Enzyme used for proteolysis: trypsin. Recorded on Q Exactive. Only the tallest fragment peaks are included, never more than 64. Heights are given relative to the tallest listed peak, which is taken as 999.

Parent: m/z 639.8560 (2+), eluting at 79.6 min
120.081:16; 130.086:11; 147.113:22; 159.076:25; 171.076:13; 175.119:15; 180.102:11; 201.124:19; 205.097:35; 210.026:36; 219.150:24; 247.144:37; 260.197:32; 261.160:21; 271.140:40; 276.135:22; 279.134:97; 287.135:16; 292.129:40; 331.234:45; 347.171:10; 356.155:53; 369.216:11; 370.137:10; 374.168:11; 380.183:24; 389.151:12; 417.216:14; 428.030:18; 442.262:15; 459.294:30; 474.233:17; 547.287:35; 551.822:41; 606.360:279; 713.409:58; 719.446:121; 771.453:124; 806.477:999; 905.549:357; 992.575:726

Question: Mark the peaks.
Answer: 147.113 = y1 +K, 260.197 = y2 +L, 331.234 = y3 +A, 459.294 = y4 +Q, 606.360 = y5 +F, 719.446 = y6 +L, 806.477 = y7 +S, 905.549 = y8 +V, 992.575 = y9 +S, 159.076 = b2 +TG, 287.135 = b3 +Q, 374.168 = b4 +S, 130.086 = y1-NH3, 442.262 = y4-NH3, 551.822 = y10-H2O++, 356.155 = b4-H2O, 201.124 = internal SL, 261.160 = internal LF, 276.135 = internal FQ, 347.171 = internal FQA, 120.081 = imm(F)

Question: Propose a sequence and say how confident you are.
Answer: TGQSVSLFQALK (near certain, 99%)

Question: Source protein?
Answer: Plectin (PLEC, Q15149), residues 3247 to 3258.